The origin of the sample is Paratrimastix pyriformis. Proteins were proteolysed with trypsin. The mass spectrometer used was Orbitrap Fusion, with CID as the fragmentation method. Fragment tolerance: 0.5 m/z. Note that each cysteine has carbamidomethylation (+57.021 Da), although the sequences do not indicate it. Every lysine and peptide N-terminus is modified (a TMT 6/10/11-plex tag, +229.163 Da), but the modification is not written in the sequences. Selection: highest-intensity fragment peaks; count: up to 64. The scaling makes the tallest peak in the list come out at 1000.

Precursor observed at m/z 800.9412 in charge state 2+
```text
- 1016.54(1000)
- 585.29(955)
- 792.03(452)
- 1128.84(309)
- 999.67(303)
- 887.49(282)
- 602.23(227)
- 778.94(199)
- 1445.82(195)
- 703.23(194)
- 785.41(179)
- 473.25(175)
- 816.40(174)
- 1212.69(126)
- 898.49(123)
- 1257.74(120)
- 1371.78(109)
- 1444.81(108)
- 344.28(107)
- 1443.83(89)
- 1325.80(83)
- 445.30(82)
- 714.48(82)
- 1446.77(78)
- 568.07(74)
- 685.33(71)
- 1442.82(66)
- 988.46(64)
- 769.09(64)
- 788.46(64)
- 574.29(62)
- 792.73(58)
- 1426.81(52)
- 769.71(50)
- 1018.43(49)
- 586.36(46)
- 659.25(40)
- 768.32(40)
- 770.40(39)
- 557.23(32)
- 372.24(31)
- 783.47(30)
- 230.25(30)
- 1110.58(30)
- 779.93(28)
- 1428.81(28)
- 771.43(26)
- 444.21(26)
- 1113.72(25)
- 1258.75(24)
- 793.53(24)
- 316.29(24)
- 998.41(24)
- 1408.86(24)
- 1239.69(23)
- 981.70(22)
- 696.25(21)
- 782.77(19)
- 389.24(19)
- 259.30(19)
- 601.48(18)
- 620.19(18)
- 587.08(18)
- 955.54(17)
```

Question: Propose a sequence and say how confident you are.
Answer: NEETLAEPVITR
Probability: 99%
Other candidates: none

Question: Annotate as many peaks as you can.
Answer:
b7+: 1016.54
y5+: 585.29
precursor-H2O++: 792.03
y10+: 1128.84
y9+: 999.67
b6+: 887.49
b3+: 602.23
b4+: 703.23
y7+: 785.41
b2+: 473.25
b5+: 816.40
b9+: 1212.69
y8+: 898.49
y11+: 1257.74
b1+: 344.28
b10+: 1325.80
a2+: 445.30
y6+: 714.48
b4-H2O+: 685.33
a7+: 988.46
a5+: 788.46
a3+: 574.29
b11+: 1426.81
y5+ iso1: 586.36
y7-NH3+: 768.32
y3-NH3+: 372.24
y10-H2O+: 1110.58
b8+: 1113.72
y11+ iso1: 1258.75
a1+: 316.29
b7-H2O+: 998.41
b11-H2O+: 1408.86
y11-H2O+: 1239.69
y9-H2O+: 981.70
y3+: 389.24

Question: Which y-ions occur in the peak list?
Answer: y3, y5, y6, y7, y8, y9, y10 and y11.